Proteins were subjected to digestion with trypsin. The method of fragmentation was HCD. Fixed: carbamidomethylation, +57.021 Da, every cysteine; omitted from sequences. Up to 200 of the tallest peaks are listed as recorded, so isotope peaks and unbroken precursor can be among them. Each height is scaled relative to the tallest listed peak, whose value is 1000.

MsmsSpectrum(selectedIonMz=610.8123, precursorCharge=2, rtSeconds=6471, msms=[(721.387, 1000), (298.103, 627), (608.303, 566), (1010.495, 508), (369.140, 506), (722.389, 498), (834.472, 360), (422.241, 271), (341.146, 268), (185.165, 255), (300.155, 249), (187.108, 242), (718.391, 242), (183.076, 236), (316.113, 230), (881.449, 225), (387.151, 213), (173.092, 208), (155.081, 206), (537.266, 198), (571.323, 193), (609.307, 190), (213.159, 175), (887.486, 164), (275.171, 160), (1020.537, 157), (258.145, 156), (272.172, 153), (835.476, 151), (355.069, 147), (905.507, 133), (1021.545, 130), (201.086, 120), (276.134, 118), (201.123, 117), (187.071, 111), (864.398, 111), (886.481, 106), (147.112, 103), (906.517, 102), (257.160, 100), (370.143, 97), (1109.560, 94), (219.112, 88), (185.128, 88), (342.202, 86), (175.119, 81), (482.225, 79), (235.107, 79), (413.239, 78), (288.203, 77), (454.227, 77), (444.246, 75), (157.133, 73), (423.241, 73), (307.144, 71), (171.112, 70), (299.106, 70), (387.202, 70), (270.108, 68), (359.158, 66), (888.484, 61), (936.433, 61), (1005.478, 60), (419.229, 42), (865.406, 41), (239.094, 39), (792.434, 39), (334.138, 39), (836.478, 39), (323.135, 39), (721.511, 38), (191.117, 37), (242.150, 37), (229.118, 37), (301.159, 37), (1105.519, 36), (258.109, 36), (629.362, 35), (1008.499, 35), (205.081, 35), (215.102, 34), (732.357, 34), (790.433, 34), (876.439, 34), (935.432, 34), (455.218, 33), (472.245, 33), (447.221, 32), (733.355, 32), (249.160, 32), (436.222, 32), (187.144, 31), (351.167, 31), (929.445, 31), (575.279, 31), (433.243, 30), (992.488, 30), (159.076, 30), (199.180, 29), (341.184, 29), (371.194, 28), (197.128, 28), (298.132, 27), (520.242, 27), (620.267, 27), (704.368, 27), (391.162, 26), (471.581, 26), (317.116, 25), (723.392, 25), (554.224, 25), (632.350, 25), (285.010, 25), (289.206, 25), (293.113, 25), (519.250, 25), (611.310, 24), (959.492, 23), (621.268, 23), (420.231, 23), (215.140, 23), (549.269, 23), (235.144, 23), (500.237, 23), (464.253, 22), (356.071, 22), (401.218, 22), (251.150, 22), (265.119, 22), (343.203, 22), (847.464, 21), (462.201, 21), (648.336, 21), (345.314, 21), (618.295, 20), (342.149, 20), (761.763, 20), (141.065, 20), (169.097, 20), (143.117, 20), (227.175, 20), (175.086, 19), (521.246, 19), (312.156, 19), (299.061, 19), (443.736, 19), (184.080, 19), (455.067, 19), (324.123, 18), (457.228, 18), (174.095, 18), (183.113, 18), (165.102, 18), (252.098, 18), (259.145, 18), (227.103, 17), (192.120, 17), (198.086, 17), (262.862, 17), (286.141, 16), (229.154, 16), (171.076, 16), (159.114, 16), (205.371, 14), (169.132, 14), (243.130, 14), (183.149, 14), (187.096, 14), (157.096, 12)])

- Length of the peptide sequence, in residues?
  Number of residues: 11.

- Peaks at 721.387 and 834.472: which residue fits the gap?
  Gap 113.085: leucine or isoleucine (L/I), residue mass 113.084.

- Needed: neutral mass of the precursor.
  Taking the proton mass 1.00728 off the m/z and then multiplying by 2 gives 1219.610 Da.

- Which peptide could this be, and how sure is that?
  EADAILADFQK, 99%

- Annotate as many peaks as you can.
  147.11 y1, 275.17 y2, 422.24 y3, 537.27 y4, 608.30 y5, 721.39 y6, 834.47 y7, 905.51 y8, 1020.54 y9, 201.09 b2, 316.11 b3, 387.15 b4, 500.24 b5, 257.16 y2-H2O, 258.15 y2-NH3, 519.25 y4-H2O, 520.24 y4-NH3, 704.37 y6-NH3, 183.08 b2-H2O, 298.10 b3-H2O, 369.14 b4-H2O, 482.23 b5-H2O, 173.09 a2, 359.16 a4, 157.13 AI-CO internal, 159.08 AD-CO internal, 185.13 AI internal, 187.07 AD internal, 199.18 IL-CO internal, 227.18 IL internal, 258.11 ADA internal, 276.13 FQ internal, 300.16 DAI internal, 334.14 ADF internal, 371.19 ADAI internal, 391.16 DFQ internal, 413.24 DAIL internal, 447.22 LADF internal, 462.20 ADFQ internal, 174.10 a2 13C, 184.08 b2-H2O 13C, 259.15 y2-NH3 13C, 299.11 b3-H2O 13C, 301.16 DAI internal 13C, 317.12 b3 13C, 370.14 b4-H2O 13C, 423.24 y3 13C, 521.25 y4-NH3 13C, 609.31 y5 13C, 722.39 y6 13C, 723.39 y6 13C2, 835.48 y7 13C, 836.48 y7 13C2, 906.52 y8 13C, 1021.55 y9 13C

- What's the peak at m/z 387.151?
  The signal at m/z 387.151 is annotated b4: the first 4 residues (EADA), charge 1+.